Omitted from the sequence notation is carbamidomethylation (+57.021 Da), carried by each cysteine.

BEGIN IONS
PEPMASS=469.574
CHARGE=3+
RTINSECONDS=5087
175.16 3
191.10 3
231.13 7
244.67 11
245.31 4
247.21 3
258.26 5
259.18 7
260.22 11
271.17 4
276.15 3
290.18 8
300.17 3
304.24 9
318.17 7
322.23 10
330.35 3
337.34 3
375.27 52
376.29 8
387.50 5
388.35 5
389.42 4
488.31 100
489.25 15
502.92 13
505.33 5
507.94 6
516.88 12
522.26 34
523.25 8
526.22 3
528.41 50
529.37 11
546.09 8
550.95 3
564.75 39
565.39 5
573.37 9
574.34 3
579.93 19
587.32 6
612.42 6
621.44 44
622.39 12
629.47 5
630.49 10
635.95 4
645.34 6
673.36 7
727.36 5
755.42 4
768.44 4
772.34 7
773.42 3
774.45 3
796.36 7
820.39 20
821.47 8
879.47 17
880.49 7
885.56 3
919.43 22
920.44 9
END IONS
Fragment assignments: 175.16 [y(1)] | 304.24 [y(2)] | 375.27 [y(3)] | 488.31 [y(4)] | 587.32 [y(5)] | 579.93 [y(10)++] | 630.49 [y(11)++] | 673.36 [b(6)] | 337.34 [b(6)++] | 820.39 [b(7)] | 919.43 [b(8)] | 516.88 [b(9)++] | 621.44 [y(11)-H2O++] | 231.13 [b(2)-H2O] | 322.23 [a(3)] | 376.29 [y(3) M+1] | 489.25 [y(4) M+1] | 821.47 [b(7) M+1]
Possible identities:
1. FTTHADFVLAER: 99%
PTMs: none | Formula: C64H95N17O19 | Intensity explained: 48% | Bond coverage: 8 of 11 | Measured neutral mass: 1405.700 Da

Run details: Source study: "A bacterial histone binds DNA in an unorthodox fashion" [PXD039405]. Sample details: organism: Bdellovibrio bacteriovorus; material: cells; extract: sucrose gradient top fraction (soluble cytosolic proteins); method: LTQ Orbitrap Velos, CID, 120 min stepped gradient. Peptides were generated by digestion with trypsin. The experiment used CID for fragmentation. The fragment scans are low resolution (about ±0.5 m/z).